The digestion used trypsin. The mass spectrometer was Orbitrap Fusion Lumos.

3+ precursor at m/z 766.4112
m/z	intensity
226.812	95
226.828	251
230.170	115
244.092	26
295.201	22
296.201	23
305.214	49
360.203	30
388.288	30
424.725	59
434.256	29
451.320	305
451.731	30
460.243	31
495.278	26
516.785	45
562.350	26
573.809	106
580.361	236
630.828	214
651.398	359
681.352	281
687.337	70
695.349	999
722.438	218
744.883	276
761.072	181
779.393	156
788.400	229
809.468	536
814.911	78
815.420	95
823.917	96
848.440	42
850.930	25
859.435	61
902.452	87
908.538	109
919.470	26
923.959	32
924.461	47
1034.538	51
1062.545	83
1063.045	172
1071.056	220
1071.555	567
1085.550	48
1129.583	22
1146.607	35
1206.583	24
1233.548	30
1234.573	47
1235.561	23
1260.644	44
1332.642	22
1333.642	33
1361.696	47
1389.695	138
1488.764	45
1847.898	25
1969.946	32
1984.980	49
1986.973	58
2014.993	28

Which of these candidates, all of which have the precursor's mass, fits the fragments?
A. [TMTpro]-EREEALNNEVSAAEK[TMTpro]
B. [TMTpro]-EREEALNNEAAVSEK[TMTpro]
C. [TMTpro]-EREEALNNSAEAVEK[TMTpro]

A fits best. Matched b and y ions stand at 25 for A, 18 for B and 15 for C.

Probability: 0.99
Matched peaks: 244.092 (int. NE); 305.214 (cleaved tag); 360.203 (b3^2); 424.725 (b4^2); 434.256 (b1); 451.320 (y1); 451.731 (b5-NH3^2); 460.243 (b5^2); 516.785 (b6^2); 562.350 (y2-H2O); 573.809 (b7^2); 580.361 (y2); 630.828 (b8^2); 651.398 (y3); 695.349 (b9^2); 722.438 (y4); 744.883 (b10^2); 779.393 (b11-H2O^2); 788.400 (b11^2); 809.468 (y5); 814.911 (b12-H2O^2); 815.420 (b12-H2O^2+i); 823.917 (b12^2); 848.440 (b4); 850.930 (b13-NH3^2); 859.435 (b13^2); 902.452 (b5-NH3); 908.538 (y6); 919.470 (b5); 923.959 (b14^2); 924.461 (b14^2+i); 1129.583 (b7-NH3); 1146.607 (b7); 1260.644 (b8); 1361.696 (a9); 1389.695 (b9); 1488.764 (b10)